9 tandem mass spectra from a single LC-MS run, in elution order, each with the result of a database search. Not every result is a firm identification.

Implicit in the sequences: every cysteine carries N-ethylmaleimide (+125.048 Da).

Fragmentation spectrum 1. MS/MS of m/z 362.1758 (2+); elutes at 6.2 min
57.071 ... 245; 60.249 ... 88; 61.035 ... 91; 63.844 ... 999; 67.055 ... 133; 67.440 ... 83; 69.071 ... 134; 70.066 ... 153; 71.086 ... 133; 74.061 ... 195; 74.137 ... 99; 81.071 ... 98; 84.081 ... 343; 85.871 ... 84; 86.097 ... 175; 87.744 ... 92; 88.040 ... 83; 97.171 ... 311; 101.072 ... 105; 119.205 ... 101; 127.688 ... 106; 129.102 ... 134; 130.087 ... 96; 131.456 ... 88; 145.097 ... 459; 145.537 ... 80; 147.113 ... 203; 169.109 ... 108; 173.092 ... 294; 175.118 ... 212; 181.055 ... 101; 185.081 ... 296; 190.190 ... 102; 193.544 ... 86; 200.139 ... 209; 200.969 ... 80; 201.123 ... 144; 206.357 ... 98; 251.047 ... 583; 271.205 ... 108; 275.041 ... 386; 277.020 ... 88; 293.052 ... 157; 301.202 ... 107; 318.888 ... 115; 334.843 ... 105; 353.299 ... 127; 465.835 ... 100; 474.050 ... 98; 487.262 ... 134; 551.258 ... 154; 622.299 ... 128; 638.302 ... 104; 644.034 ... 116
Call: TAASM(ox)AR
Confidence in the match: tentative
Fragment matches: 175.118 y1 +R | 551.258 y5 | 622.299 y6 +A | 173.092 b2 +TA | 487.262 y5-CH4SO | 74.061 a1 | 145.097 a2

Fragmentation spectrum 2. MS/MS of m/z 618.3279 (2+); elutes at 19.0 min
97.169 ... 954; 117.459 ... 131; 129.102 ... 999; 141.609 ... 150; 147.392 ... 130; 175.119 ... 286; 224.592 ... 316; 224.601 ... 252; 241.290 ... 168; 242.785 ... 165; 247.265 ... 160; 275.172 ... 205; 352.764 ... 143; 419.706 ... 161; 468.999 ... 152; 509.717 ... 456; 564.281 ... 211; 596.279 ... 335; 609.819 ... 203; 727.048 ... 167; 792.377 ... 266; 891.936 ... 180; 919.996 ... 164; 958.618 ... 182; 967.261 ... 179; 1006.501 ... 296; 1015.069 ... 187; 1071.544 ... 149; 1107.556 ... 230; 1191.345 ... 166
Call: KTTIEETSAQK
Confidence in the match: good
Molecular formula: C51H90N14O21
Fragment matches: 275.172 y2 +QK | 792.377 y7 | 1006.501 y9 +TI | 1107.556 y10 +T | 129.102 y1-H2O | 1071.544 b10-H2O | 609.819 parent-NH3++

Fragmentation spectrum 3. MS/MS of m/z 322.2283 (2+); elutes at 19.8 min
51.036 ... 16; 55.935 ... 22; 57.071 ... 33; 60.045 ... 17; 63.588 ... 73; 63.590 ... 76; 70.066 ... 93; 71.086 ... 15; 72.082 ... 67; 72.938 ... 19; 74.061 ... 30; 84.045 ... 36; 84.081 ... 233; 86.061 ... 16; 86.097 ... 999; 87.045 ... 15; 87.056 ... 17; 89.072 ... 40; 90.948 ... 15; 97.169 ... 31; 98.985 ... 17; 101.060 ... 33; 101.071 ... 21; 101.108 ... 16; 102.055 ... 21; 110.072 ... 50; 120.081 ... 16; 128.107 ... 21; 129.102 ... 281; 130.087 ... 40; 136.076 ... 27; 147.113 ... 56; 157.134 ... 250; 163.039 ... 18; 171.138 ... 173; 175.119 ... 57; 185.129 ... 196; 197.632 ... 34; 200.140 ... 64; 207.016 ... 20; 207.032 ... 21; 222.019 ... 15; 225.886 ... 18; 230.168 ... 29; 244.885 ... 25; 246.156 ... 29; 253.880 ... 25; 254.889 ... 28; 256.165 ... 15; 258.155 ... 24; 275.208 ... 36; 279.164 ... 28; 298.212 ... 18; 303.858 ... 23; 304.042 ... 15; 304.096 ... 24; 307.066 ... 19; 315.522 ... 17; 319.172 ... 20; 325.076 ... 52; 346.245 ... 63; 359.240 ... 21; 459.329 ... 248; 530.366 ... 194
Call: unidentified

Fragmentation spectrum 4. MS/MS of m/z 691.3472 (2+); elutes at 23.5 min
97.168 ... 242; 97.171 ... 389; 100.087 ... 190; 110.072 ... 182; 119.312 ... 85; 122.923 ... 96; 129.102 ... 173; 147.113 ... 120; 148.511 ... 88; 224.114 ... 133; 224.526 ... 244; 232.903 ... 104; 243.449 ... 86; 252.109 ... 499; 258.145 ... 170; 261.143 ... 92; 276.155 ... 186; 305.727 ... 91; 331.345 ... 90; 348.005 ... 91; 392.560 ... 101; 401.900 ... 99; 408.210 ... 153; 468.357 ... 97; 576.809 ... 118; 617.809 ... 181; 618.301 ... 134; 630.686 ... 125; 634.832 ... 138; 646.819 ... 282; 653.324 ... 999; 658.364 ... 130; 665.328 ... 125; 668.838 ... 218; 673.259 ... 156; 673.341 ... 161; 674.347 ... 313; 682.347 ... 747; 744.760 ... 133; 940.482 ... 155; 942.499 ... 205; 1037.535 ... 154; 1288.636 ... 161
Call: unknown

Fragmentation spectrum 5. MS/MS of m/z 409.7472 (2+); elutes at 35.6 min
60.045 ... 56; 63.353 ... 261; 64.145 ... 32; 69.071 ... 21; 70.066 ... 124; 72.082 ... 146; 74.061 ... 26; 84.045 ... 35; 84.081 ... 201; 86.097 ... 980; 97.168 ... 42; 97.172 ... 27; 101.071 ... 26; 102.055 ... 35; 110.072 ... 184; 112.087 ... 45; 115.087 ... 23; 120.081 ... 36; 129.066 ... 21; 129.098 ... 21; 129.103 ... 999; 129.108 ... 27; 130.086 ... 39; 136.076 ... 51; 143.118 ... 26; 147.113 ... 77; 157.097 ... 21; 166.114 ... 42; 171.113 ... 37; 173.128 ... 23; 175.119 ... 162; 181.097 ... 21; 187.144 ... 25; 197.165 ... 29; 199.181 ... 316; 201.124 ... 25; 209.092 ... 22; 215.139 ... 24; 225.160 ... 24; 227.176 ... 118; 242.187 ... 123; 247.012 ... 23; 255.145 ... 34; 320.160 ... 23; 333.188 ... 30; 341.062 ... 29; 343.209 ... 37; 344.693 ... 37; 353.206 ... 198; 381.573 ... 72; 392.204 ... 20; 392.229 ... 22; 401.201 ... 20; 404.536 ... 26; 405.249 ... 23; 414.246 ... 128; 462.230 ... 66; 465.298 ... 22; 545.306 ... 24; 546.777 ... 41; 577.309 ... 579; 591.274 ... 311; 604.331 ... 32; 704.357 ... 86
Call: LKYAAPR
Confidence in the match: fair
Fragment matches: 175.119 y1 +R | 343.209 y3 +AP | 414.246 y4 +A | 577.309 y5 +Y | 353.206 y6++ +K | 242.187 b2 +LK | 405.249 b3 +Y | 255.145 y2-NH3 | 344.693 y6-NH3++ | 225.160 b2-NH3 | 70.066 imm(P) | 84.081 imm(K-NH3) | 86.097 imm(L/I) | 112.087 imm(R-NH3) | 136.076 imm(Y)

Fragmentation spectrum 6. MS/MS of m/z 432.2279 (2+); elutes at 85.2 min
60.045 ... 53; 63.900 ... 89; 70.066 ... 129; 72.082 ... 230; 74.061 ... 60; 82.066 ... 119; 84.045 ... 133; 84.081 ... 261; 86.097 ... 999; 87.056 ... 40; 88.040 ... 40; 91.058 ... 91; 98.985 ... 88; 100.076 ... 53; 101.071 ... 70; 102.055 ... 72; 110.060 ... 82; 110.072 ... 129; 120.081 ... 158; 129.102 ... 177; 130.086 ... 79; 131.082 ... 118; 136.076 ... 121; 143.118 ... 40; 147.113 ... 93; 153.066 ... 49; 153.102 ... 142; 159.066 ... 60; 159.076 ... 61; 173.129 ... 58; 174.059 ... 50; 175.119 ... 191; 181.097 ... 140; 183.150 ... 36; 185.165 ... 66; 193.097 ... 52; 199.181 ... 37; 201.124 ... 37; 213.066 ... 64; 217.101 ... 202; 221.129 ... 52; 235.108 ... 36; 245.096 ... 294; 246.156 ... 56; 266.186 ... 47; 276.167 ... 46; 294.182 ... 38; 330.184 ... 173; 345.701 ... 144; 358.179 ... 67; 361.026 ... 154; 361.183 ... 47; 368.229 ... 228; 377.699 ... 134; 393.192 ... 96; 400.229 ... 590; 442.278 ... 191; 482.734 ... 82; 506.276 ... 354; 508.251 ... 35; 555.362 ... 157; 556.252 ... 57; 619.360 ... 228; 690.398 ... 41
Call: unknown

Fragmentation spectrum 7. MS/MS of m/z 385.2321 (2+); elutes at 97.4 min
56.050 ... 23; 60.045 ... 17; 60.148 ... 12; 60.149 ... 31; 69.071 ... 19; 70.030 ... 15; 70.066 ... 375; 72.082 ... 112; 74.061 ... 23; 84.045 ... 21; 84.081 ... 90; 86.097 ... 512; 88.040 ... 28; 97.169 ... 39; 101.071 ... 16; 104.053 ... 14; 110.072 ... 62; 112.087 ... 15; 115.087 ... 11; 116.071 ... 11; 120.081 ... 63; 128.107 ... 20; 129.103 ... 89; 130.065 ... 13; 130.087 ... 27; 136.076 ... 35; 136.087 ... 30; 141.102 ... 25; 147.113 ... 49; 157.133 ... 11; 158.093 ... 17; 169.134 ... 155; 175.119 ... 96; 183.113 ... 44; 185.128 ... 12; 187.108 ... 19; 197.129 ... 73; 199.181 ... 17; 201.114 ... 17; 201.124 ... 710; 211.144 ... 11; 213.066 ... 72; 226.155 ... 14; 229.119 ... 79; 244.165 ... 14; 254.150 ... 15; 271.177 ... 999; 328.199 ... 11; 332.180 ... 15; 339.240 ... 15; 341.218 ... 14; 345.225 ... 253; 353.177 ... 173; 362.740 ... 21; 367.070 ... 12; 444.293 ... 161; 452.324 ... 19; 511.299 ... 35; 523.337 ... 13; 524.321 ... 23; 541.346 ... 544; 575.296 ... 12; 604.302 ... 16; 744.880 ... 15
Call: DLPVGIR
Confidence in the match: tentative
Fragment matches: 175.119 y1 +R | 345.225 y3 +GI | 444.293 y4 +V | 541.346 y5 +P | 271.177 y5++ | 229.119 b2 +DL | 158.093 y1-NH3 | 328.199 y3-NH3 | 524.321 y5-NH3 | 88.040 a1 | 201.124 a2 | 169.134 internal-PV-CO | 197.129 internal-PV | 211.144 internal-LP | 254.150 internal-PVG | 70.066 imm(P) | 72.082 imm(V) | 86.097 imm(L/I) | 112.087 imm(R-NH3)

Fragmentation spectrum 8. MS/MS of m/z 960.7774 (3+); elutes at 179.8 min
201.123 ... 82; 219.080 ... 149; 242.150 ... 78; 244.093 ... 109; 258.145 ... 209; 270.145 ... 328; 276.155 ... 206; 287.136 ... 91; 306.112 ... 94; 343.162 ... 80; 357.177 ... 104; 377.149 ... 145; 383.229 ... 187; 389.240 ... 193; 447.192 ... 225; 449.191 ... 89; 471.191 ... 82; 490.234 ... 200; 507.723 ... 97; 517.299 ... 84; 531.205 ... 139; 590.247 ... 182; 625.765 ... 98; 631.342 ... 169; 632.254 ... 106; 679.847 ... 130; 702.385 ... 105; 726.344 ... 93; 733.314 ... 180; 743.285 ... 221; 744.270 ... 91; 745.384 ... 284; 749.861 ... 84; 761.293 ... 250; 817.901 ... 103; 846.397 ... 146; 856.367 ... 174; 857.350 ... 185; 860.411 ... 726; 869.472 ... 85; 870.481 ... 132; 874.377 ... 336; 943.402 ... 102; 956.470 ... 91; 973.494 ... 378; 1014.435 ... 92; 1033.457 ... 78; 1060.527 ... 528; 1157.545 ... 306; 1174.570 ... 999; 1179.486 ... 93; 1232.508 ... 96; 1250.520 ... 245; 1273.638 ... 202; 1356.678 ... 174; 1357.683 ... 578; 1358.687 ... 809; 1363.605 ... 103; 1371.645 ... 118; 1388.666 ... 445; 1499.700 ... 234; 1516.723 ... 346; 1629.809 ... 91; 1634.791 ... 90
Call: unknown

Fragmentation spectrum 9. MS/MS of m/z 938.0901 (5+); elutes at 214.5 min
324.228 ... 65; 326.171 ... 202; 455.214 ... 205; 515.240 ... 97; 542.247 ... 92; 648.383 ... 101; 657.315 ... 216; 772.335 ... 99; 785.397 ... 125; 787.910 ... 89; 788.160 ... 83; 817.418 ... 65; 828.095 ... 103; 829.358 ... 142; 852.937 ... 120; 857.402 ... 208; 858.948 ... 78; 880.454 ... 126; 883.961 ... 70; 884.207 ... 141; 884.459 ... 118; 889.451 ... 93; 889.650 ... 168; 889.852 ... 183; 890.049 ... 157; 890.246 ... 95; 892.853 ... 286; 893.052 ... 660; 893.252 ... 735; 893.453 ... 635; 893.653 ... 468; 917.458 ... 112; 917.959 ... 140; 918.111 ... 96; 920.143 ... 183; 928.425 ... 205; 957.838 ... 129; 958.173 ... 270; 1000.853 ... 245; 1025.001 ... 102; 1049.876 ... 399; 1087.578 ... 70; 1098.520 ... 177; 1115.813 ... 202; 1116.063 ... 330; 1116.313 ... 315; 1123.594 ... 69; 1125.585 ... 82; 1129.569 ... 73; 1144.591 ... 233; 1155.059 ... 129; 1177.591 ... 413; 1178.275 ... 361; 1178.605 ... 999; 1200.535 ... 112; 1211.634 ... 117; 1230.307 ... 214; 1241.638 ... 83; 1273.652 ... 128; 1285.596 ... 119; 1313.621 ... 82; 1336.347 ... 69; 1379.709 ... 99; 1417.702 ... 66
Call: ILPIDESTEGVTGNLFEIYLKPYFLEAYRPIHM(ox)GDNFIVR
Confidence in the match: good
Molecular formula: C218H329N51O62S
Fragment matches: 648.383 y5 | 817.418 y13++ | 852.937 y14++ +A | 917.458 y15++ +E | 1177.591 y19++ | 785.397 y19+++ | 1241.638 y20++ +K | 828.095 y20+++ | 1379.709 y22++ +YL | 920.143 y22+++ | 957.838 y23+++ +I | 1000.853 y24+++ +E | 1049.876 y25+++ +F | 1087.578 y26+++ +L | 1125.585 y27+++ +N | 1144.591 y28+++ +G | 1178.275 y29+++ +T | 1230.307 y31+++ +GV | 892.853 y38^5 | 324.228 b3 +ILP | 326.171 internal-PID | 455.214 internal-PIDE | 542.247 internal-PIDES | 893.052 y38^5 M+1 | 893.252 y38^5 M+2 | 893.453 y38^5 M+3 | 917.959 y15++ M+1 | 958.173 y23+++ M+1 | 1178.605 y29+++ M+1

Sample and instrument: The sample was sourced from Drosophila melanogaster. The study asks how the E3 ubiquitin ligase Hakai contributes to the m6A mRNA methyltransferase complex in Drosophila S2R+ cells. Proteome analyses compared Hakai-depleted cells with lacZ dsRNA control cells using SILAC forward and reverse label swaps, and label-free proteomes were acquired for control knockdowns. The sample: strain: S2R+; material: cells; genotype: control knockdown (lacZ dsRNA). The protein sample was treated with trypsin for digestion. Spectra were acquired by HCD fragmentation; the instrument was Q Exactive Plus.